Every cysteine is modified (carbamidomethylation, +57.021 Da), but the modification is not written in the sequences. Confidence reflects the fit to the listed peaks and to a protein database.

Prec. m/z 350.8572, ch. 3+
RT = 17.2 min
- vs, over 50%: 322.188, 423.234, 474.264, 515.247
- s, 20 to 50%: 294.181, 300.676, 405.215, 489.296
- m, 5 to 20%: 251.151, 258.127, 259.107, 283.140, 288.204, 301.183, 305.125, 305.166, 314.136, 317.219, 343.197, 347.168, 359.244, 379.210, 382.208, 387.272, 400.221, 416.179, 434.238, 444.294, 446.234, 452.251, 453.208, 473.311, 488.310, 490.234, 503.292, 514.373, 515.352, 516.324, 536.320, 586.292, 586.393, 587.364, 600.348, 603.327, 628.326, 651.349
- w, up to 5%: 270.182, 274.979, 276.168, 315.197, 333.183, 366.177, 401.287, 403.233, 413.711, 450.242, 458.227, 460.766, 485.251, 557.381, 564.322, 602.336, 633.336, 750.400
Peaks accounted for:
322.19 y2 +FR
423.23 y3 +T
536.32 y4 +I
651.35 y5 +D
400.22 b4
515.25 b5 +D
258.13 b5^2
628.33 b6 +I
305.17 y2-17
633.34 y5-18
283.14 b3-18
382.21 b4-18
343.20 internal-DKV
458.23 internal-DKVD
Best hit: GDKVDITFR (confidence 99%)
PTMs: none
Elemental formula: C46H75N13O15
Precursor error: -0.7 ppm
Share of listed intensity explained: 36%
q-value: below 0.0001
Measured neutral mass: 1049.550 Da

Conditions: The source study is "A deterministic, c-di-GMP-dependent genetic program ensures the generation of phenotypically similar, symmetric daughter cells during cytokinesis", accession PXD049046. Sample origin: Myxococcus xanthus. Sample conditions: material: cells; treatment: biotin 100 µM and cephalexin 35 µg/ml; time: 4 h; medium: 1% CTT liquid medium; extract: streptavidin enrichment of biotinylated proteins, on-bead tryptic digest. Digestion protease: trypsin. These are HCD spectra acquired on Orbitrap Exploris 480.